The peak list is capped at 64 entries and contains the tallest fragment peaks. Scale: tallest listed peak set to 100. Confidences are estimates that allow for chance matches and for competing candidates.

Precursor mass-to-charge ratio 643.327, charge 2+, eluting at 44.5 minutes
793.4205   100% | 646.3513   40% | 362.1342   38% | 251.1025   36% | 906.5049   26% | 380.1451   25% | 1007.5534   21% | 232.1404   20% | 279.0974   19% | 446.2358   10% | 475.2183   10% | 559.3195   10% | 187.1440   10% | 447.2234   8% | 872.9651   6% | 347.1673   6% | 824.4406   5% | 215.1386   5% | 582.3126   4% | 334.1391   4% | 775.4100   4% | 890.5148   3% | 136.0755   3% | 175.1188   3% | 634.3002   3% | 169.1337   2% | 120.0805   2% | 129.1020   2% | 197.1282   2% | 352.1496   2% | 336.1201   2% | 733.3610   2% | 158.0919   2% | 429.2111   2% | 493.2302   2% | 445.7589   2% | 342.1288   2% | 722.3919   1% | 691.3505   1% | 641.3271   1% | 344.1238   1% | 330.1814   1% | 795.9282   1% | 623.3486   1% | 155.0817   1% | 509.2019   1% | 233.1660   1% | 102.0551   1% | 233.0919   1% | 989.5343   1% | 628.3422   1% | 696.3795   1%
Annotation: 120.08 imm. F; 136.08 imm. Y; 158.09 y(1)-NH3; 175.12 y(1); 187.14 int. TI-CO; 197.13 int. TI-H2O; 215.14 int. TI; 232.14 y(2); 251.10 a(2); 279.10 b(2); 347.17 y(3); 352.15 a(3); 362.13 b(3)-H2O; 380.15 b(3); 429.21 y(4)-NH3; 446.24 y(4); 475.22 b(4)-H2O; 493.23 b(4); 559.32 y(5); 628.34 y(6)-H2O; 646.35 y(6); 775.41 y(7)-H2O; 793.42 y(7); 906.50 y(8); 989.53 y(9)-H2O; 1007.55 y(9)
Candidate peptides:
#1 DYTIFSLVDGR (confident)
Elemental formula: C58H88N14O19
Theoretical neutral mass: 1284.6350 Da
Cleavages seen: 9 of 10
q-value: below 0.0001
Measured neutral mass: 1284.639 Da
Stretches of unproven order: D1-Y2

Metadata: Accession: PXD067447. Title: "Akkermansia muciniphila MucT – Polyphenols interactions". Sampled organism(s): Akkermansia muciniphila ATCC BAA-835. Protease: trypsin. Instrument and fragmentation method: Orbitrap Exploris 480, HCD.